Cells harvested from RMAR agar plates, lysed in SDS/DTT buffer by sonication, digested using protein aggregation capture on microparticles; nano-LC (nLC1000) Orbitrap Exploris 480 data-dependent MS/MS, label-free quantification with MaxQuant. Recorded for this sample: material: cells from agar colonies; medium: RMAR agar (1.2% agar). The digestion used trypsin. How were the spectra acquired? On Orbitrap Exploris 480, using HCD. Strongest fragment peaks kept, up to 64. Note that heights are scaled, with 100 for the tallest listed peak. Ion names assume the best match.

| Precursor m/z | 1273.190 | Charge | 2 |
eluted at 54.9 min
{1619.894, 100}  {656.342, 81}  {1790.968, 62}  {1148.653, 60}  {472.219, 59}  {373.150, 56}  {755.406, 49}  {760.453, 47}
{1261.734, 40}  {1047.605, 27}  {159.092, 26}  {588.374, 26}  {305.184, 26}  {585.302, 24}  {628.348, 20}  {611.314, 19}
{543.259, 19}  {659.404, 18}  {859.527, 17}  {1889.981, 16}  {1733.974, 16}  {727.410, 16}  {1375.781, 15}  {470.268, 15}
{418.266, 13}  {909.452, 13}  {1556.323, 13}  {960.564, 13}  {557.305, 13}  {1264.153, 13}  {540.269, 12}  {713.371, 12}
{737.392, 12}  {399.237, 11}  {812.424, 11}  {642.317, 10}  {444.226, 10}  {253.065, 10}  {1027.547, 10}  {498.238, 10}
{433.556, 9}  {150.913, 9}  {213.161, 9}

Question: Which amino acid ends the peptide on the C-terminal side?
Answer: Lysine, K.

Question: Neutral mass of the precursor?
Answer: 2544.365 Da, which is the difference m/z − 1.00728 multiplied by 2.

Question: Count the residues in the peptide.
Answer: Residues: 25.

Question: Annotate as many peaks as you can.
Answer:
- 305.184: y3+
- 418.266: y4+
- 588.374: y6+
- 659.404: y7+
- 760.453: y8+
- 859.527: y9+
- 960.564: y10+
- 1047.605: y11+
- 1148.653: y12+
- 1261.734: y13+
- 1375.781: y14+
- 1619.894: y16+
- 1790.968: y18+
- 373.150: b3+
- 472.219: b4+
- 585.302: b5+
- 656.342: b6+
- 755.406: b7+
- 812.424: b8+
- 737.392: b7-H2O+
- 909.452: b9-NH3+
- 444.226: a4+
- 557.305: a5+
- 628.348: a6+
- 727.410: a7+
- 213.161: int VL
- 399.237: int WVL
- 159.092: W immonium

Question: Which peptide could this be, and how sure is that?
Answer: GEWVLAVGNPFNLTSTVTAGIISAK - very high

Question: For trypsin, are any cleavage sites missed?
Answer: Missed sites: 0.

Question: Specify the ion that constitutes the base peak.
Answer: Ion: y16+. m/z: 1619.894. Corresponds to the last 16 residues (PFNLTSTVTAGIISAK), charge 1+.

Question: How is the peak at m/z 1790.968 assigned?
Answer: m/z 1790.968 is due to y18+, that is, the last 18 residues (GNPFNLTSTVTAGIISAK), charge 1+.